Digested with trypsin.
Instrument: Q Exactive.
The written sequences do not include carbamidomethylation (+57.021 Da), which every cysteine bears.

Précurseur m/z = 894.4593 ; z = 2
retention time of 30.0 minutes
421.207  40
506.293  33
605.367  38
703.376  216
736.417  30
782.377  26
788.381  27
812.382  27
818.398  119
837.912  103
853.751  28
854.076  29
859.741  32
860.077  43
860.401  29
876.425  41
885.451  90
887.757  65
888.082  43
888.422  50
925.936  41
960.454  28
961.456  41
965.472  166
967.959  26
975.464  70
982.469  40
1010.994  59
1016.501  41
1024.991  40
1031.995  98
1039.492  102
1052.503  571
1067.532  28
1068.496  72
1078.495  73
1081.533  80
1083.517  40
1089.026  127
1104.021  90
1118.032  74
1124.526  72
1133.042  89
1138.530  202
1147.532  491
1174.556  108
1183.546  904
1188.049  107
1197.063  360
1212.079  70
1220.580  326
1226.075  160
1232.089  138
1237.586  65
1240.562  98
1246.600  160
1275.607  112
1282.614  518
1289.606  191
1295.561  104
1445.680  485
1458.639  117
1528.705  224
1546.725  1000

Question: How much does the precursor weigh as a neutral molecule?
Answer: In daltons, 1786.904, from (m/z − 1.00728) × 2.

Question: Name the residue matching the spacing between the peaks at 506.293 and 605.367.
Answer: The observed gap, 99.074, agrees with the residue mass of valine (V), 99.068.

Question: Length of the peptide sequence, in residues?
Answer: It contains 15 residues.

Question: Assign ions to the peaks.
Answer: y6+ (703.376), y7+ +D (818.398), y8+ +F (965.472), y9+ +S (1052.503), y10+ +M (1183.546), y11+ +V (1282.614), y12+ +Y (1445.680), y13+ +T (1546.725), y14++ +K (837.912), b4+ (506.293), b5+ +V (605.367), y13-H2O+ (1528.705), b9-H2O+ (1067.532), p-H2O++ (885.451)

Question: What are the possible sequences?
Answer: {"LKTYVMSFDGETLQR": "high, 99%"}

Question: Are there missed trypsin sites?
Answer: It contains 1, located after K2.

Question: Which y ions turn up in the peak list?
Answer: y6, y7, y8, y9, y10, y11, y12, y13 and y14.

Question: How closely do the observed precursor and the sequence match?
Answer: The calculated m/z is 894.4535, so the error is +6.5 ppm.

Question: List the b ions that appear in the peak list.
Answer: b4 and b5.